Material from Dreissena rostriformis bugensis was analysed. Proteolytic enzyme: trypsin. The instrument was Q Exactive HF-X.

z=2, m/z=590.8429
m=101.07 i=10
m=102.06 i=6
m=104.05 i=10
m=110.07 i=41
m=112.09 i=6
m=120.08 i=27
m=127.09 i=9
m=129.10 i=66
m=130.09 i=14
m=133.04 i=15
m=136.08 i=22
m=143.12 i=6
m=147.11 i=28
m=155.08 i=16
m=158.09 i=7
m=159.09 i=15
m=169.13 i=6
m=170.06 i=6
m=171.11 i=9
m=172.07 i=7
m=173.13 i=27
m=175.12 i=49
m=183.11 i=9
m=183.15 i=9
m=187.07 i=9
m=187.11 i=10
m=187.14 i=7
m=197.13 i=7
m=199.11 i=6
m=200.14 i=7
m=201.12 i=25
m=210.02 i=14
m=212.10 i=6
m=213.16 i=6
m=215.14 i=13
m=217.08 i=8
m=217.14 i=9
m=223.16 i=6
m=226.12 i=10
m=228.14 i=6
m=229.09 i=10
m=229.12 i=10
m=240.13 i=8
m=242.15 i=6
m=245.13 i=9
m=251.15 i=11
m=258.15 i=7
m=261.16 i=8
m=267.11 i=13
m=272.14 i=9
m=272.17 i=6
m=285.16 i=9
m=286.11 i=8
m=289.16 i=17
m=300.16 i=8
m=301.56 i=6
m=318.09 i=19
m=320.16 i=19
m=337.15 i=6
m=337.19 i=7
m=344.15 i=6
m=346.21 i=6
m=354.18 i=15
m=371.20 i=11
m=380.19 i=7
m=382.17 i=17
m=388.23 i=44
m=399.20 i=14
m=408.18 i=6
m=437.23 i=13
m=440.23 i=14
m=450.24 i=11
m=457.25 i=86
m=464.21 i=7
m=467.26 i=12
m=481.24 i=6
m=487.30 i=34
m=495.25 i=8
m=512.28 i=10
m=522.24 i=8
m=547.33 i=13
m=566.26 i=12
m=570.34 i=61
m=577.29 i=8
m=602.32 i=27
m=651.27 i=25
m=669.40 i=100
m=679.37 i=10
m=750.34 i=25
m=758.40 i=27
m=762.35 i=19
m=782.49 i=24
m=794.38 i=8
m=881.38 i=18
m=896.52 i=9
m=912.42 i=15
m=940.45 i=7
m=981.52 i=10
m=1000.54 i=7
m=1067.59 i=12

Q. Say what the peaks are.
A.
175.12 → y1
457.25 → y5
570.34 → y6
669.40 → y7
782.49 → y8
1067.59 → y11
171.11 → b2
285.16 → b3
399.20 → b4
512.28 → b5
158.09 → y1-17
440.23 → y5-17
382.17 → b4-17
143.12 → a2
371.20 → a4
212.10 → PGG internal
286.11 → GNN internal
112.09 → immonium R-17

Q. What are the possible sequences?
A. IGNNLVIPGGAR (secure)

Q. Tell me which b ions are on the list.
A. b2, b3, b4 and b5.

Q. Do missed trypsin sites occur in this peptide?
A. None present.